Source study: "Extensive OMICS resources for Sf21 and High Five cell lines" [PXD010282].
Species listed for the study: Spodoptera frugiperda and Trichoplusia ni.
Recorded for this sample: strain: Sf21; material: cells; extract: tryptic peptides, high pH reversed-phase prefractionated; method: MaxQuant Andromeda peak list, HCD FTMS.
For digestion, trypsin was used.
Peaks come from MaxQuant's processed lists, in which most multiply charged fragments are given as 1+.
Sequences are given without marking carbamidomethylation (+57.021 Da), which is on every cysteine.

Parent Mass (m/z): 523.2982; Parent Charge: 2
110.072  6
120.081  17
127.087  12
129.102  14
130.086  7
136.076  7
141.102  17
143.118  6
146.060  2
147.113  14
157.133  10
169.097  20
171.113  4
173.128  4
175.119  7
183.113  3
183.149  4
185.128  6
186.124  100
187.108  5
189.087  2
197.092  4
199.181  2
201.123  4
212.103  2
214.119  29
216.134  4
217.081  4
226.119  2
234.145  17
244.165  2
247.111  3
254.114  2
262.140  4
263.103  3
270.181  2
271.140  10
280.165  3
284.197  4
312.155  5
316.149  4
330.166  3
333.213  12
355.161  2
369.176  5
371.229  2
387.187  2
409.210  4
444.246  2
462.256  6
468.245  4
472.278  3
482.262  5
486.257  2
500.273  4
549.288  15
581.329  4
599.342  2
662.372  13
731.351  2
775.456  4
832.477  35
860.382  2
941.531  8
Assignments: 147.113: y1 +K, 234.145: y2 +S, 333.213: y3 +V, 462.256: y4 +E, 549.288: y5 +S, 662.372: y6 +L, 775.456: y7 +L, 832.477: y8 +G, 214.119: b2 +NV, 271.140: b3 +G, 129.102: y1-H2O, 130.086: y1-NH3, 216.134: y2-H2O, 444.246: y4-H2O, 197.092: b2-NH3, 254.114: b3-NH3, 186.124: a2, 143.118: internal-GL-CO, 169.097: internal-VS-H2O, 171.113: internal-GL, 173.128: internal-LS-CO, 183.113: internal-LS-H2O, 187.108: internal-VS, 189.087: internal-SE-CO, 201.123: internal-LS, 217.081: internal-SE, 270.181: internal-VGL, 284.197: internal-GLL, 312.155: internal-LSE-H2O, 316.149: internal-SEV, 330.166: internal-LSE, 371.229: internal-GLLS
ID: NVGLLSEVSK
Assignment confidence: 99%
Mods: none
Chemical formula: C45H80N12O16
Monoisotopic mass: 1044.5815 Da
Precursor mass error: +0.3 ppm
Bonds covered: 8 of 9